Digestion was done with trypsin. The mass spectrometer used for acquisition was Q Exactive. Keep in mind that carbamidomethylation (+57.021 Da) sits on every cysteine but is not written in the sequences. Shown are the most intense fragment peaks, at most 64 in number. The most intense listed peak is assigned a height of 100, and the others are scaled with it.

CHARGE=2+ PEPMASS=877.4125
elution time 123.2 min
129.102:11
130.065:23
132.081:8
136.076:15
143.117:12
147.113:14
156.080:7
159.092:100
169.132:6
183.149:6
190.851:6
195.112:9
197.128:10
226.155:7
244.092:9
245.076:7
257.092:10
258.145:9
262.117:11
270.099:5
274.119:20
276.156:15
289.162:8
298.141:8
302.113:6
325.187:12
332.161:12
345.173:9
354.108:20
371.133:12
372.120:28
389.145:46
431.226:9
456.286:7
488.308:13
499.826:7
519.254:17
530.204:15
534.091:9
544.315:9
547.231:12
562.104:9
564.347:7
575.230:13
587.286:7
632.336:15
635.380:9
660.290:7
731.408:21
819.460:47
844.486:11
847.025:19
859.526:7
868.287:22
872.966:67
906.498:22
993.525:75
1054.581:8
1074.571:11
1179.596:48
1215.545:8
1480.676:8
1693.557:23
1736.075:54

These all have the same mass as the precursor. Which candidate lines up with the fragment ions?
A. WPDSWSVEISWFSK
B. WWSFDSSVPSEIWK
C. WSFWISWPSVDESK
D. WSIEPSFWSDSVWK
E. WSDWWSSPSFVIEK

Answer: E
Matched b and y ions per candidate: 1 for A, 1 for B, 2 for C, 2 for D and 11 for E.

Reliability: 99%
Peak labels: 147.113 y(1), 276.156 y(2), 488.308 y(4), 635.380 y(5), 819.460 y(7), 906.498 y(8), 993.525 y(9), 1179.596 y(10), 274.119 b(2), 389.145 b(3), 575.230 b(4), 129.102 y(1)-18, 258.145 y(2)-18, 371.133 b(3)-18, 547.231 a(4), 302.113 internal-DW, 332.161 internal-PSF, 431.226 internal-PSFV, 544.315 internal-PSFVI, 159.092 immonium W